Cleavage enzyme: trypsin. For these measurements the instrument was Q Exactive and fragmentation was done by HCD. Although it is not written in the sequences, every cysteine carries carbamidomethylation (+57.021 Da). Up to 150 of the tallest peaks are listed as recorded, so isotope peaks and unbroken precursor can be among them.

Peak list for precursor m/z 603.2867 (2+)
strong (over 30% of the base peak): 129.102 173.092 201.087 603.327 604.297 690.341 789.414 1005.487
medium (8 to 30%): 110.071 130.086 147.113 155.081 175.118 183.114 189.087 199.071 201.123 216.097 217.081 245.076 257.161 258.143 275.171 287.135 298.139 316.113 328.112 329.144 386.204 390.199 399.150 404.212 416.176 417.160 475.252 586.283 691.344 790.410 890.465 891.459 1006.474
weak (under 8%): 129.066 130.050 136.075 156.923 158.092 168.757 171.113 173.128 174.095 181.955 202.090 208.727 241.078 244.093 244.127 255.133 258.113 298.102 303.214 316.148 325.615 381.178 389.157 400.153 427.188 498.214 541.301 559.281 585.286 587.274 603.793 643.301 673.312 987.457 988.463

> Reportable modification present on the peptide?
No modification to report.

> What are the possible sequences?
AEDTVSQAEQK (secure)

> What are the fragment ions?
y1 147.11
y2 275.17
y3 404.21
y4 475.25
y6 690.34
y7 789.41
y8 890.47
y9 1005.49
b2 201.09
b3 316.11
b4 417.16
y1-H2O 129.10
y1-NH3 130.09
y2-H2O 257.16
y2-NH3 258.14
y3-H2O 386.20
y5-NH3 586.28
y6-NH3 673.31
y9-H2O 987.46
y9-NH3 988.46
b3-H2O 298.10
b4-H2O 399.15
b5-H2O 498.21
a2 173.09
int(TV-CO) 173.13
int(TV-H2O) 183.11
int(DT-CO) 189.09
int(DT-H2O) 199.07
int(TV) 201.12
int(SQ) 216.10
int(DT) 217.08
int(ED) 245.08
int(SQA) 287.14
int(DTV-H2O) 298.14
int(DTV) 316.15
int(QAE) 329.14
int(SQAE) 416.18
a2 M+1 174.10
b2 M+1 202.09
b4-H2O M+1 400.15
y6 M+1 691.34

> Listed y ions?
y1, y2, y3, y4, y6, y7, y8 and y9.

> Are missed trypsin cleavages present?
It has none.

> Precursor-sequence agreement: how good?
The m/z should be 603.2859 in theory, so the error is +1.4 ppm.

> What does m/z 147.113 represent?
m/z 147.113 represents y1, namely the last residue (K), charge 1+.